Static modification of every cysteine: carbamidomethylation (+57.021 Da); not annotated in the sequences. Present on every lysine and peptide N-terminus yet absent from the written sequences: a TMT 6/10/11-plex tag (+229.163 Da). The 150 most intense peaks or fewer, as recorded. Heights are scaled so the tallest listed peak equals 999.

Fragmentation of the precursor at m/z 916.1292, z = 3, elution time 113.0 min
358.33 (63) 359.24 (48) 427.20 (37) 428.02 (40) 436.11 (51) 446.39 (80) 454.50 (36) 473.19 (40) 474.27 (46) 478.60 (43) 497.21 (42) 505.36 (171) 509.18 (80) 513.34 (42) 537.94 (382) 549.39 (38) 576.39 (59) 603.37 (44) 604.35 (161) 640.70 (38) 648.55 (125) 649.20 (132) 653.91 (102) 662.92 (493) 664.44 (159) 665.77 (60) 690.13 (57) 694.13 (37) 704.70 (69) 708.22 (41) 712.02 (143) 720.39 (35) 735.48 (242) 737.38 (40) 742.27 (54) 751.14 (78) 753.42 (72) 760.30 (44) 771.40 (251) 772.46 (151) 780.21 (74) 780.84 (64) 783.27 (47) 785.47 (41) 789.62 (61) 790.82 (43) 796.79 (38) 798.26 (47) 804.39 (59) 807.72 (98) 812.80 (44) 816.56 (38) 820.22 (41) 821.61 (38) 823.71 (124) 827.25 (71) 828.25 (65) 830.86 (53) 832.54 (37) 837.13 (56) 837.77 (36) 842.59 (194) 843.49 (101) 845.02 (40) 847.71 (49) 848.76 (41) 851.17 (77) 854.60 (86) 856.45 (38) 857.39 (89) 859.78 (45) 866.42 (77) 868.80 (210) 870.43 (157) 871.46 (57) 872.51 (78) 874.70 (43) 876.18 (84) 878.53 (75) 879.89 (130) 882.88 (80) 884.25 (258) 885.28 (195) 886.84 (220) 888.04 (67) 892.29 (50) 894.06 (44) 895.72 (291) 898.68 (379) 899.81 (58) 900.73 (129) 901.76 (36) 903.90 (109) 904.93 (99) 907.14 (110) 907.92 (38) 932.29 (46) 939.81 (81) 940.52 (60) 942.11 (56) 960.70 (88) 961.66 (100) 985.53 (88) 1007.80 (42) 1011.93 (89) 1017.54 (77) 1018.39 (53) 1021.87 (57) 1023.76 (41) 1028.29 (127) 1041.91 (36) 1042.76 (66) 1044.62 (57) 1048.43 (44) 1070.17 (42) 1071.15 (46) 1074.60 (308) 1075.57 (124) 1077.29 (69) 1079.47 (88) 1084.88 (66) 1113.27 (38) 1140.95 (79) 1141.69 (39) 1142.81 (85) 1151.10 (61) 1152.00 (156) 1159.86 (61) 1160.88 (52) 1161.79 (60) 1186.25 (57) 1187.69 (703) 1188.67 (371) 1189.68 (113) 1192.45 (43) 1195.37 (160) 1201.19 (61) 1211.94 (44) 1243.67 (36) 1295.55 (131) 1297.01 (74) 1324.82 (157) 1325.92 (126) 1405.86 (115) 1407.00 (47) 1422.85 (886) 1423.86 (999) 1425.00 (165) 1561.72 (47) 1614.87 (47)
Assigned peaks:
b2: 446.39
b8²⁺: 537.94
b10²⁺: 662.92
y6: 664.44
b5: 771.40
b5+i: 772.46
a6: 842.59
b14²⁺: 868.80
b6: 870.43
b6+i: 871.46
y8: 898.68
y8+i: 899.81
b16²⁺: 960.70
b7: 1017.54
b7+i: 1018.39
b8: 1074.60
b8+i: 1075.57
b9: 1187.69
b9+i: 1188.67
b10: 1324.82
b10+i: 1325.92
y13: 1422.85
Interpretation: ESPPMVFGLHPNAEIAYSTEATR (confidence 99%)
Modified residues: only the fixed ones | Chemical formula: C119[13C]4H189N30[15N]O38S | Monoisotopic mass: 2745.3635 Da | Error: +0.8 ppm | Bond coverage: 11 of 22 | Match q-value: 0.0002 | Species: Paratrimastix pyriformis | Precursor neutral mass: 2745.366 Da | Residues whose order the peaks leave open: E1-S2, P3-M5, P11-E14, S18-R23

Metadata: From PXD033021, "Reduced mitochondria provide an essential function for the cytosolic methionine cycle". The sample derives from Paratrimastix pyriformis. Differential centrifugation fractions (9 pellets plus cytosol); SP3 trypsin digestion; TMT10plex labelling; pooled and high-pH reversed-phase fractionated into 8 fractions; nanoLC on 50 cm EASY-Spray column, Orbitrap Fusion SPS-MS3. Sample conditions: material: cells; tmt channels: differential centrifugation subcellular fractions (LOPIT). Proteins were digested with trypsin. The peptide ions were fragmented by CID; the mass spectrometer was Orbitrap Fusion. The fragment scans are low resolution (about ±0.5 m/z).